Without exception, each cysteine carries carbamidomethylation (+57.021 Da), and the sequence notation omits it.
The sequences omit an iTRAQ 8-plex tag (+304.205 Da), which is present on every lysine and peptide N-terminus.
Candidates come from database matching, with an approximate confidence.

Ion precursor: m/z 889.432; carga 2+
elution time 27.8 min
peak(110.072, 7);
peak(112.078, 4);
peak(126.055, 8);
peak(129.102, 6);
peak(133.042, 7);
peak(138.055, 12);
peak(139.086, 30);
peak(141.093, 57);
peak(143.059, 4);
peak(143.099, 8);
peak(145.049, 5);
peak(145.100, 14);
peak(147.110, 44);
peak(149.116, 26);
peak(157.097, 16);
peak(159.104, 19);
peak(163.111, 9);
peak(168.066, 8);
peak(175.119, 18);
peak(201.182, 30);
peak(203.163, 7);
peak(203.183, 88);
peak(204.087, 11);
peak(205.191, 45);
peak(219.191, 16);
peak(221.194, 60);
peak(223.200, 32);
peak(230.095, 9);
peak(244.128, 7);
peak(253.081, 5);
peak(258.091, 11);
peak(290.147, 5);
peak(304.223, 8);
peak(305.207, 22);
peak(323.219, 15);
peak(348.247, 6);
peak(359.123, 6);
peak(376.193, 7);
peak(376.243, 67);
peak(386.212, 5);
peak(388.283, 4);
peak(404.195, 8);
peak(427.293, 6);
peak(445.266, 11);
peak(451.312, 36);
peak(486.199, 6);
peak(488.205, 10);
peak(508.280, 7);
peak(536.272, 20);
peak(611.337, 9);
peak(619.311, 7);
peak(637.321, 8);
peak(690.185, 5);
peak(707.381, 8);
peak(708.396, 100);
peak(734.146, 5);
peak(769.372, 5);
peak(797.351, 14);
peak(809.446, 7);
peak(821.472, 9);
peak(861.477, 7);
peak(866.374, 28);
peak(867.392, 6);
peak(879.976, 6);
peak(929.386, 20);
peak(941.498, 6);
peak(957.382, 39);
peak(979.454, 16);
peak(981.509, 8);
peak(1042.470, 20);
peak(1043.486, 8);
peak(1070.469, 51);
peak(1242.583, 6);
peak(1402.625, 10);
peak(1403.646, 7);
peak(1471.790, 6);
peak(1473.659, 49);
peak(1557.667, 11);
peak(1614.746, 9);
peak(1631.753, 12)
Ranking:
  ACTCCLPCK - firm
PTMs: only the fixed ones
Formula: C58[13C]14H124N20[15N]2O21S4
Calculated monoisotopic mass: 1776.8605 Da
Bond coverage: 8 of 8
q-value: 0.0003
Species: Penaeus vannamei
Precursor neutral mass: 1776.849 Da
Order not shown by the fragments: none
Peak assignments:
451.31  y1
611.34  y2
708.40  y3
821.47  y4
981.51  y5
1242.58  y7
1402.63  y8
376.24  b1
536.27  b2
637.32  b3
797.35  b4
957.38  b5
1070.47  b6
619.31  b3-H2O
348.25  a1
508.28  a2
929.39  a5
1042.47  a6
133.04  Imm-C(cam)
305.21  cleaved tag

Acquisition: Sample origin: Penaeus vannamei. Sample details: material: hepatopancreas; treatment: white spot syndrome virus infection; time: 12 h post infection. The enzyme used for digestion was trypsin. The spectra were recorded on Q Exactive HF.